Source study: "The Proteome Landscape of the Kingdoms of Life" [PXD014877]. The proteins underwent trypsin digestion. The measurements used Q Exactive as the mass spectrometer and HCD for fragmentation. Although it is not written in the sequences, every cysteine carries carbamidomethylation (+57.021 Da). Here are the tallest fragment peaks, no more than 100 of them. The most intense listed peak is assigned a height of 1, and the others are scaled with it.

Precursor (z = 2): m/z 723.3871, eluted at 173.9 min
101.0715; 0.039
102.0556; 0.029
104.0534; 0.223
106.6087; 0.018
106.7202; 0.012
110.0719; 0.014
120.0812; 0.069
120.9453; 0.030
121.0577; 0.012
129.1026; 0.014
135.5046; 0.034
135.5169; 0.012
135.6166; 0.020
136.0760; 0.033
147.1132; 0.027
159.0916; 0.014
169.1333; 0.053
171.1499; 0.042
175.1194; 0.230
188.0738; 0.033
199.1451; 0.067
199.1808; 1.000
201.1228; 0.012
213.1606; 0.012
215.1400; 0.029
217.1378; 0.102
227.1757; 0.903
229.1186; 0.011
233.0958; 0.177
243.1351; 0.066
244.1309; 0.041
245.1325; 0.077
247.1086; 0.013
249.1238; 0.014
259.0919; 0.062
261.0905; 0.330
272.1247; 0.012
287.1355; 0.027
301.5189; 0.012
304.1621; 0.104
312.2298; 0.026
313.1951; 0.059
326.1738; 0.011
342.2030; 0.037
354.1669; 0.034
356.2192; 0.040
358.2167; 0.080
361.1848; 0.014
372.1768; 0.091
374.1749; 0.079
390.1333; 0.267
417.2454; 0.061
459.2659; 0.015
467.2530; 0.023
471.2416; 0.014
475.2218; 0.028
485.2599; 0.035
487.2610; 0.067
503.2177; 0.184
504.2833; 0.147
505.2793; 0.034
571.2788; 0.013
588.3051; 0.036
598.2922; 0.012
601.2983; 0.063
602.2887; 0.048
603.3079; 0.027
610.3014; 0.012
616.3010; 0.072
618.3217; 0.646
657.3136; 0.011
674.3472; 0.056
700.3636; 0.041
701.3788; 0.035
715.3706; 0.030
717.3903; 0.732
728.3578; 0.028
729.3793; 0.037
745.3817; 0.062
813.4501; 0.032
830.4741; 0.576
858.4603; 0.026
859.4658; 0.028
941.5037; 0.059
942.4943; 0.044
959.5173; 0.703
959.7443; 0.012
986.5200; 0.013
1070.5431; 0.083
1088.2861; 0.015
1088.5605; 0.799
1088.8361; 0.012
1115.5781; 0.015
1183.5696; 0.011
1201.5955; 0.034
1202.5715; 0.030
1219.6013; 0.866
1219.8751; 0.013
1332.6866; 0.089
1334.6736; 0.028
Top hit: LLMEELVNSIER (prob. 99%)
Mods: none
Formula: C62H108N16O21S
Precursor mass error: +0.1 ppm
Intensity explained: 87%
Bonds covered: 11 of 11
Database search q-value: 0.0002
From protein: Integrator complex subunit 9 (INTS9, Q5ZKK2)
Residues: 135-146
Protein's organism: Gallus gallus
Neutral mass: 1444.760 Da
Residues whose order the peaks leave open: none
Peaks accounted for: 175.1194 = y1 +R, 304.1621 = y2 +E, 417.2454 = y3 +I, 504.2833 = y4 +S, 618.3217 = y5 +N, 717.3903 = y6 +V, 830.4741 = y7 +L, 959.5173 = y8 +E, 1088.5605 = y9 +E, 1219.6013 = y10 +M, 610.3014 = y10^2+, 1332.6866 = y11 +L, 227.1757 = b2 +LL, 358.2167 = b3 +M, 487.2610 = b4 +E, 616.3010 = b5 +E, 729.3793 = b6 +L, 942.4943 = b8 +VN, 287.1355 = y2-NH3, 601.2983 = y5-NH3, 700.3636 = y6-NH3, 813.4501 = y7-NH3, 941.5037 = y8-H2O, 1070.5431 = y9-H2O, 1201.5955 = y10-H2O, 1202.5715 = y10-NH3, 598.2922 = b5-H2O, 199.1808 = a2, 459.2659 = a4, 588.3051 = a5, 201.1228 = int. SI, 213.1606 = int. LV, 215.1400 = int. EL-CO, 217.1378 = int. LM-CO, 233.0958 = int. ME-CO, 243.1351 = int. EL, 245.1325 = int. LM, 259.0919 = int. EE, 261.0905 = int. ME, 342.2030 = int. ELV, 354.1669 = int. EEL-H2O, 372.1768 = int. EEL, 374.1749 = int. LME, 390.1333 = int. MEE, 503.2177 = int. LMEE, 102.0556 = immonium E, 104.0534 = immonium M
Apparently also in the isolation window: VVLLDLPSSQGAQLAAELGER, 3+, precursor 722.73. Ions: 199.1451 = b2, 312.2298 = b3, 361.1848 = y3, 603.3079 = y5, 674.3472 = y6, 745.3817 = y7